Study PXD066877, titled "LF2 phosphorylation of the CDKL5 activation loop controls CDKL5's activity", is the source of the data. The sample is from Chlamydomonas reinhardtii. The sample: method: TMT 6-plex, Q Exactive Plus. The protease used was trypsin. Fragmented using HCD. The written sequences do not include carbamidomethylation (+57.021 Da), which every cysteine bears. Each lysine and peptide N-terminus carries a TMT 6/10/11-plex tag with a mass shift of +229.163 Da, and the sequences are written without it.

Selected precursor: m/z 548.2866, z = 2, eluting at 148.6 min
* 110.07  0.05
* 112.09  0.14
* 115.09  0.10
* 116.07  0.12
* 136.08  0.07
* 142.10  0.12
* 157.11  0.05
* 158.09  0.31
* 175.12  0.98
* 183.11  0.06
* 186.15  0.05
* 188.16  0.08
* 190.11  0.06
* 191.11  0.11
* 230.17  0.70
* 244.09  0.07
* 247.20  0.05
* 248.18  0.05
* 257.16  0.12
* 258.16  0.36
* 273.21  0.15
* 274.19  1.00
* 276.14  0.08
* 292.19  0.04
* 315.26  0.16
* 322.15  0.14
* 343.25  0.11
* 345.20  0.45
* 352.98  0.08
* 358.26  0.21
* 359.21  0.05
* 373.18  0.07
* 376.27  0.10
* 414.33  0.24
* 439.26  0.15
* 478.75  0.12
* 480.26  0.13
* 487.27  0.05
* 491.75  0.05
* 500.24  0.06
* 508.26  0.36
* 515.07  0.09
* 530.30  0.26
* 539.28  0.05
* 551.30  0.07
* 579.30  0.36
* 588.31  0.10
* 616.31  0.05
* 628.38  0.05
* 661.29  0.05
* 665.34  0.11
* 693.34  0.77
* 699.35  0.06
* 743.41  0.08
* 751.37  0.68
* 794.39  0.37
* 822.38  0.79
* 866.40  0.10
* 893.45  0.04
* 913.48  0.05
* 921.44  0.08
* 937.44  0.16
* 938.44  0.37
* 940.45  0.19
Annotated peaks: 175.12 is y1, 274.19 is y2, 588.31 is y5, 751.37 is y6, 345.20 is b1, 508.26 is b2, 579.30 is b3, 693.34 is b4, 822.38 is b5, 157.11 is y1-H2O, 158.09 is y1-NH3, 257.16 is y2-NH3, 500.24 is y4-NH3, 480.26 is a2, 551.30 is a3, 665.34 is a4, 794.39 is a5, 539.28 is parent-H2O++, 244.09 is NE internal, 112.09 is immonium R-NH3, 136.08 is immonium Y, 230.17 is cleaved tag
Interpretation: DYANEVR
Conf.: confident
Formula: C44[13C]4H75N12[15N]O16
Mass error: +2.5 ppm
Backbone bonds with an ion: 6 of 6
Protein: Uncharacterized protein (CHLRE_16g681301v5, A0A2K3CU25)
Protein positions: 155-161